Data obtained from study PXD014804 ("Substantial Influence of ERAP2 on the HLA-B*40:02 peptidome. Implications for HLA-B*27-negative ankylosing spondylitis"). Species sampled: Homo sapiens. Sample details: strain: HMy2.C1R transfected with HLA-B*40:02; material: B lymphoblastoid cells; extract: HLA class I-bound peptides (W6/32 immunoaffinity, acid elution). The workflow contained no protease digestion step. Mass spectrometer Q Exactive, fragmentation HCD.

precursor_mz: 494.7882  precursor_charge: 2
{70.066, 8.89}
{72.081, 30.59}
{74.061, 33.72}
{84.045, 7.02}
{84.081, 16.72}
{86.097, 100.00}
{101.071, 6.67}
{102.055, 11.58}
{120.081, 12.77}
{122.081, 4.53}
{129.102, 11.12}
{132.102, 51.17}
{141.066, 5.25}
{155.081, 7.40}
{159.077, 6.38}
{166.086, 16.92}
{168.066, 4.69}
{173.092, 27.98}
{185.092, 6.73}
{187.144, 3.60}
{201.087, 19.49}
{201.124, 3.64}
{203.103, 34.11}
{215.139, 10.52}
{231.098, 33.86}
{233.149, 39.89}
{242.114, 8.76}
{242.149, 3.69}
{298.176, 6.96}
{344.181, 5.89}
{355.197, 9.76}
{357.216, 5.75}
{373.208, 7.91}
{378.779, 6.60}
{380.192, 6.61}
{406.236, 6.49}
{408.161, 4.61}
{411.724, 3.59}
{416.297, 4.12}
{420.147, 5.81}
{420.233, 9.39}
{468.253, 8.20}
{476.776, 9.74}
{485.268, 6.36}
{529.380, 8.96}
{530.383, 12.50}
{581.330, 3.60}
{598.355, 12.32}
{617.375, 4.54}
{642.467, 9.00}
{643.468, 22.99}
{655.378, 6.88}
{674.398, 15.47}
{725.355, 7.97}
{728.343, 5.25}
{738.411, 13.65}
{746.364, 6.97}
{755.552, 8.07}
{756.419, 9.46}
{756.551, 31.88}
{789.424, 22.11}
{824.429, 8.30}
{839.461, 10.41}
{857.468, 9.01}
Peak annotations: 74.061 immonium T; 84.045 immonium Q-NH3; 84.081 immonium K-NH3; 86.097 immonium L/I; 101.071 immonium Q; 132.102 y1; 215.139 y2-H2O; 233.149 y2; 357.216 b3; 373.208 y4-H2O; 420.233 b8-H2O(2+); 468.253 b4-NH3; 485.268 b4; 581.330 b5-NH3; 598.355 b5; 655.378 b6; 738.411 b7-H2O; 756.419 b7; 839.461 b8-H2O; 857.468 b8
Top candidate: KDLQIGTTL
Posterior probability: 99%
Other contenders: none found
Monoisotopic mass: 987.5601 Da | Precursor mass error: +1.8 ppm | Share of listed intensity explained: 43% | Precursor neutral mass: 987.562 Da | Order taken from the database: K1-L3
Probably mixed in: TELLIRKL (2+), giving 231.098 b2; 344.181 b3; 416.297 y3; 529.380 y4; 642.467 y5; 755.552 y6